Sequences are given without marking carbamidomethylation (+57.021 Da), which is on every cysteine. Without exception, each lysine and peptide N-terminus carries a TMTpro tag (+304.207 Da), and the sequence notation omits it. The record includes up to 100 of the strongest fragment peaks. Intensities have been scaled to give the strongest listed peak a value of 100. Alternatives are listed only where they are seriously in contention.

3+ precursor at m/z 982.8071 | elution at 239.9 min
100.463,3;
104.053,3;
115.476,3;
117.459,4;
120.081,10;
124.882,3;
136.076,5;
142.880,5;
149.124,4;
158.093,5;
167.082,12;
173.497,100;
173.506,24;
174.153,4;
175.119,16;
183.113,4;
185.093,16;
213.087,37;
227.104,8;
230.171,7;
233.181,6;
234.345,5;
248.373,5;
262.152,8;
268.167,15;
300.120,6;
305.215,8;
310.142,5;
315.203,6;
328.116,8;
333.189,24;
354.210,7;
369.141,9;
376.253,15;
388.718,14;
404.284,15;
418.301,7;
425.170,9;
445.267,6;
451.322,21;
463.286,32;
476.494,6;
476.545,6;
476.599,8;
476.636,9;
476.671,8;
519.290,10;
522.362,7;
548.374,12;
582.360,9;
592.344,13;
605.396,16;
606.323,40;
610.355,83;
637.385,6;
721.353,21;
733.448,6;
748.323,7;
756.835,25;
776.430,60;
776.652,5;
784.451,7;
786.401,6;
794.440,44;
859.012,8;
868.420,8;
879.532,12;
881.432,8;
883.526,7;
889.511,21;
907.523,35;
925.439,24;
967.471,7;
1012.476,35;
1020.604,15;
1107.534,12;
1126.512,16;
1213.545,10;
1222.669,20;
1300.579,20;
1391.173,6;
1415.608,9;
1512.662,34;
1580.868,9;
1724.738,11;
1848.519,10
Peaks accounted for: 120.08 = F immonium | 158.09 = y1-NH3 | 167.08 = internal PS-H2O | 175.12 = y1 | 185.09 = internal PS | 213.09 = internal DP | 262.15 = y2 | 300.12 = internal SDP | 305.22 = cleaved tag | 310.14 = internal PDP | 328.12 = internal DPD | 333.19 = y3 | 376.25 = b1 | 425.17 = internal DPDP | 463.29 = b2 | 519.29 = y5 | 582.36 = a3 | 592.34 = b3-H2O | 606.32 = y6 | 610.36 = b3 | 721.35 = y7 | 748.32 = y15-NH3(2+) | 756.84 = y15(2+) | 776.43 = b5-H2O | 794.44 = b5 | 868.42 = y8 | 879.53 = a6 | 889.51 = b6-H2O | 907.52 = b6 | 925.44 = y9 | 1012.48 = y10 | 1020.60 = b7 | 1126.51 = y11 | 1213.55 = y12 | 1222.67 = b9 | 1300.58 = y13 | 1415.61 = y14 | 1512.66 = y15 | 1724.74 = y17
Proposed sequence: ASFPSILSDPDPDSSNSGFDSSVASR, almost certain
Modified residues: only the fixed ones | Molecular formula: C119[13C]7H193N31[15N]2O48 | Monoisotopic mass: 2945.3851 Da | Error: +4.9 ppm | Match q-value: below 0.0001 | From protein: CCR4-NOT transcription complex subunit 11 (Cnot11, Q9CWN7) | Species: Mus musculus | Measured neutral mass: 2945.399 Da | Order not fixed by the main ion series: P4-S5, S8-D9, P10-D11, S22-V23

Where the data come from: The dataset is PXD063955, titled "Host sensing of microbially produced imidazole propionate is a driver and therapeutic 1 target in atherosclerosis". Species: Mus musculus. The study tests whether the microbial metabolite imidazole propionate (ImP) drives atherosclerosis through the imidazoline-1 receptor in myeloid cells. Mouse bone marrow-derived macrophages and embryonic fibroblasts were treated in vitro with or without ImP (10 µM), with or without the receptor antagonist AGN192403, for 3 h, then analysed by proteomics and phosphoproteomics. Proteins were cut into peptides with trypsin. MS/MS on Orbitrap Fusion, fragmentation by HCD.